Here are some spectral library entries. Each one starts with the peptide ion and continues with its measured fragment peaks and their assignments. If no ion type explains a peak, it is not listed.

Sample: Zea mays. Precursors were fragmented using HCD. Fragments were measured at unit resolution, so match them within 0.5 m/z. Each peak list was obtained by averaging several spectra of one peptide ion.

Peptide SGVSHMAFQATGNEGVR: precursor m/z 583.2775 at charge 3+
175.09 338 y1+
331.26 329 y3+ or b4+
409.29 95 b8++
440.34 109 a5+
460.39 187 y4+
468.29 151 b5+
473.37 111 b9++ or y13+++
574.46 428 y5+
577.69 126 precursor-H2O+++
599.38 224 b6+
631.42 950 y6+
632.44 249 y6+ isotope
670.39 579 b7+
671.37 205 b7+ isotope
732.47 869 y7+
733.49 303 y7+ isotope
803.51 999 y8+
804.56 333 y8+ isotope
817.49 373 b8+
818.47 158 b8+ isotope
914.56 123 y9-NH3+
945.50 182 b9+
946.54 110 b9+ isotope
1016.48 99 b10+
Estimated probability: 99%